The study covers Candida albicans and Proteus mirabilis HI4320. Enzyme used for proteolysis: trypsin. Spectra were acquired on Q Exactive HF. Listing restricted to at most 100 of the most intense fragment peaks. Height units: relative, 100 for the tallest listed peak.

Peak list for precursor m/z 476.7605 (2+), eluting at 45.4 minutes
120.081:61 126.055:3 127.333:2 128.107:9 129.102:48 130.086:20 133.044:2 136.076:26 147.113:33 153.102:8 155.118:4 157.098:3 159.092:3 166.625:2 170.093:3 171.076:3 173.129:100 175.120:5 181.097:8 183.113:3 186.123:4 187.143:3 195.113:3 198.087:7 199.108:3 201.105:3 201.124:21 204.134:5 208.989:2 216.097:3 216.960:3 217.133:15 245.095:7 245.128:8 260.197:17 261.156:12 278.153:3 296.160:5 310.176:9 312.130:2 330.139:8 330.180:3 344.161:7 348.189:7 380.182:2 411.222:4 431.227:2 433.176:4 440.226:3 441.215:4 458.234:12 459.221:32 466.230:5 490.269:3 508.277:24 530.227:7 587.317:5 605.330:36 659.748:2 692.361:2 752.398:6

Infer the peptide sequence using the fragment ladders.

The precursor's neutral mass is 951.506 Da, given m/z 476.7605 and charge 2+.

We read the y series from the C-terminus, starting from water plus a proton (19.018):
y1 147.113: +128.095 = K
y2 310.176: +163.063 = Y
y3 411.222: +101.046 = T
y4 508.277: +97.055 = P
y5 605.330: +97.053 = P
y6 752.398: +147.068 = F
How far from the last y ion to MH+? 200.12 = a gap consistent with L/I + S, or T + V

b series (read from the N-terminus; start 1.007, a proton):
b2 201.124: +200.117 = a gap consistent with L/I + S, or T + V
b3 348.189: +147.065 = F

Reading, N- to C-terminus: {200.117}FPPTYK (unresolved stretches are given as masses).

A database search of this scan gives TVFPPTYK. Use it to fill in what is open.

TV weighs 200.116, for the gap of 200.117.
Calculated mass 951.507 Da; observed 951.506 Da.

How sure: 0.99
Peak annotations: Imm-F = 120.081, y1-H2O = 129.102, y1-NH3 = 130.086, Imm-Y = 136.076, y1 = 147.113, a2 = 173.129, internal PT-H2O = 181.097, b2-H2O = 183.113, internal PP = 195.113, internal PT = 199.108, b2 = 201.124, internal FP-CO = 217.133, internal FP = 245.128, internal PPT-H2O = 278.153, internal PPT = 296.160, y2 = 310.176, b3-H2O = 330.180, b3 = 348.189, y3 = 411.222, internal PPTY = 459.221, y4-H2O = 490.269, y4 = 508.277, y5-H2O = 587.317, y5 = 605.330, y6 = 752.398